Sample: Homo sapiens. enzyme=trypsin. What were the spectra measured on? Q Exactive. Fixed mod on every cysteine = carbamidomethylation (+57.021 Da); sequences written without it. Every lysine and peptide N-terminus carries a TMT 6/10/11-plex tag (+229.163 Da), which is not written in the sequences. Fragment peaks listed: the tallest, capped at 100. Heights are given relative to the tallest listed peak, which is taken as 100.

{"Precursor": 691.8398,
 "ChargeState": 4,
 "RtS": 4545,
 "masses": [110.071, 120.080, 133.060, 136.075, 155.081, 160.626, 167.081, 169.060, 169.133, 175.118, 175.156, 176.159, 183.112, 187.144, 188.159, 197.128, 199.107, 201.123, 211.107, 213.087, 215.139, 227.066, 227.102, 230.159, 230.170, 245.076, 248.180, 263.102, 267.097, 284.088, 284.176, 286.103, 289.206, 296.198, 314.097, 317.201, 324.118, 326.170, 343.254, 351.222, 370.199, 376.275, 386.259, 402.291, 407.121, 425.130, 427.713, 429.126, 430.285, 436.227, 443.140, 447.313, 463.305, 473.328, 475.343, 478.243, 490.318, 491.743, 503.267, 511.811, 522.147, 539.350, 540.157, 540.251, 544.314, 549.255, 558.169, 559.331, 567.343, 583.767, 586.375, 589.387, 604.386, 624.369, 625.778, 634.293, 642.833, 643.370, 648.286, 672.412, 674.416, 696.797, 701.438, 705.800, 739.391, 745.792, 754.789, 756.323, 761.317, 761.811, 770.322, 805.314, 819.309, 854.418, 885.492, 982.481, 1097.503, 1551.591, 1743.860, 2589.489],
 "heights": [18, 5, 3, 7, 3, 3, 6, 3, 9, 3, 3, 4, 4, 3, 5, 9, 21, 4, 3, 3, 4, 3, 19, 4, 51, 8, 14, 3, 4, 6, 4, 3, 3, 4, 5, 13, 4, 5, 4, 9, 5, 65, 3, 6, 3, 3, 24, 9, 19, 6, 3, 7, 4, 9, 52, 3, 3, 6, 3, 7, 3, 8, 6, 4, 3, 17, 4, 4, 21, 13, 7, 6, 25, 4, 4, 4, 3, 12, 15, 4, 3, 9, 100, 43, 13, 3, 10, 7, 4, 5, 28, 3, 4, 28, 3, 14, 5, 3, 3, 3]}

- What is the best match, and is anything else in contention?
  SLHGDDQDS(+79.97)EDEVLTIPEVK (prob. 99%)

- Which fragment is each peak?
  - 110.071: immonium H
- 187.144: internal-LT-CO
- 197.128: internal-LT-H2O
- 199.107: internal-PE-CO
- 215.139: internal-LT
- 227.066: internal-ED-H2O
- 227.102: internal-PE
- 230.170: intact tag
- 245.076: internal-ED
- 284.176: b3^2+
- 289.206: a1
- 317.201: b1
- 326.170: internal-PEV
- 351.222: y4^2+
- 370.199: b5^2+
- 376.275: y1
- 402.291: a2
- 427.713: b6^2+
- 430.285: b2
- 475.343: y2
- 491.743: b7^2+
- 539.350: a3
- 540.251: b8-H2O^2+
- 549.255: b8^2+
- 567.343: b3
- 583.767: b9-H3PO4^2+
- 586.375: y3-H2O
- 604.386: y3
- 624.369: b4
- 648.286: b10-H3PO4^2+
- 701.438: y4
- 705.800: b11-H3PO4^2+
- 739.391: b5
- 754.789: b11^2+
- 770.322: b12-H3PO4^2+
- 819.309: b12^2+
- 854.418: b6
- 982.481: b7
- 1097.503: b8

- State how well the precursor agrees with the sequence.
  Using the theoretical m/z of 691.8387, one obtains an error of +1.6 ppm.

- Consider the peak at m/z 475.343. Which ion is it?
  Ion: y2. m/z: 475.343. Corresponds to the last 2 residues (VK), charge 1+.